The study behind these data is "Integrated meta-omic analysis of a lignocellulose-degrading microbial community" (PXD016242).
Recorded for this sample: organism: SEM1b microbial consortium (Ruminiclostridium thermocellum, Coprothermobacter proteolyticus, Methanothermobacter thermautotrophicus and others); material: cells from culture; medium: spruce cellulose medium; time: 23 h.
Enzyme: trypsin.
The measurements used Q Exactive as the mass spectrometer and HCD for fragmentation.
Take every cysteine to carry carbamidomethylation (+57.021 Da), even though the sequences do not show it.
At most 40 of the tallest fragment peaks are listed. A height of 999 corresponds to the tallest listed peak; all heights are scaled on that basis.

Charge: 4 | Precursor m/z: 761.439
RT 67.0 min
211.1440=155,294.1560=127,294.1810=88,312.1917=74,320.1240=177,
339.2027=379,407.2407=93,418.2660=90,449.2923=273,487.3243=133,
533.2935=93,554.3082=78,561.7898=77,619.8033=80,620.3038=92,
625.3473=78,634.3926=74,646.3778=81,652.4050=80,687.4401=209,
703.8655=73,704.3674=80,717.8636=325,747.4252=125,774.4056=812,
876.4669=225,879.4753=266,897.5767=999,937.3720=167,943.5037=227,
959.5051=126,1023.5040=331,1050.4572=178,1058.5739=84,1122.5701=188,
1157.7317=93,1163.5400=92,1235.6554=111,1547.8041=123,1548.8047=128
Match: HGVLFAIM(ox)TDHPVIPIQFLPLTVGLAVK
Match confidence: 0.90
Elemental formula: C145H232N34O35S; Monoisotopic mass: 3041.7140 Da; Bonds covered: 12 of 27; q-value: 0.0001; Protein: Dihydroorotase (COPRO5265_0356, B5Y7H5); Residues: 295-322; Protein's organism: Coprothermobacter proteolyticus; Measured neutral mass: 3041.727 Da
Peaks accounted for: 487.3243 [y5], 687.4401 [y7], 897.5767 [y9], 449.2923 [y9++], 1157.7317 [y11], 294.1560 [b3], 407.2407 [b4], 554.3082 [b5], 625.3473 [b6], 619.8033 [b11++], 717.8636 [b13++], 1547.8041 [b14], 774.4056 [b14++], 879.4753 [b16++], 943.5037 [b17++], 634.3926 [y12-H2O++], 211.1440 [int(IP)], 294.1810 [int(PLT-H2O)], 312.1917 [int(PLT)], 339.2027 [int(PIQ)], 620.3038 [b11++ M+1], 1548.8047 [b14 M+1]